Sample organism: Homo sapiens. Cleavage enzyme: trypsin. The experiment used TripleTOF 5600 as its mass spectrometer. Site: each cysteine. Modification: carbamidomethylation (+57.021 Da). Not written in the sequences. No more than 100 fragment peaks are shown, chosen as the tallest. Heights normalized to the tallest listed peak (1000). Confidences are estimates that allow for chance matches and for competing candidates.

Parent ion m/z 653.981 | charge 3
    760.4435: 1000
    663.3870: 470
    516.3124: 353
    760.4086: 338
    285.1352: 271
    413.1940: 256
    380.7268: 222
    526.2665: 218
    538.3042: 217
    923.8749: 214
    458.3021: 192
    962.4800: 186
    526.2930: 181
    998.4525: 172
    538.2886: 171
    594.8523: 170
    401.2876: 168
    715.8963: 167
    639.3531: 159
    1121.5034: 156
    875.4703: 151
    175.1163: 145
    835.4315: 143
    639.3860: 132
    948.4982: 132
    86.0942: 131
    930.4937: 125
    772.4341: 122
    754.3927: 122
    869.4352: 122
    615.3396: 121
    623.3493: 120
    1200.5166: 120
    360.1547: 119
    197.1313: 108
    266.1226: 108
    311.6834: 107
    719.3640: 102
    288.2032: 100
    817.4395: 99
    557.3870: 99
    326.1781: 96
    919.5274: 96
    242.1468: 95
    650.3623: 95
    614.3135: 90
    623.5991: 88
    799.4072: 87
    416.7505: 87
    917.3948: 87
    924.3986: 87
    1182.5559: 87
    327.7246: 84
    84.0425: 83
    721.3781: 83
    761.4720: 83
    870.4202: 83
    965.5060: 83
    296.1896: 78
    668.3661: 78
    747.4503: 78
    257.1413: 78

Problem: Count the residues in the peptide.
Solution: Peptide length = 16 residues.

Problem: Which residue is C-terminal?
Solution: R = arginine.

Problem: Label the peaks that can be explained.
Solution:
mz,ion
175.1163,y(1) +R
288.2032,y(2) +L
401.2876,y(3) +I
516.3124,y(4) +D
663.3870,y(5) +F
760.4435,y(6) +P
380.7268,y(6)²⁺
875.4703,y(7) +D
962.4800,y(8) +S
285.1352,b(2) +FH
413.1940,b(3) +Q
639.3531,b(5) +LL
754.3927,b(6) +D
998.4525,b(8) +DE
1200.5166,b(10) +SD
257.1413,a(2)
266.1226,internal HQ
360.1547,internal DPF
86.0942,immonium L/I

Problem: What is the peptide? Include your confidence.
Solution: FHQLLDDESDPFDILR 0.99

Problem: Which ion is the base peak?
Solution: That's y(6) at m/z 760.4435, in other words the last 6 residues (PFDILR), charge 1+.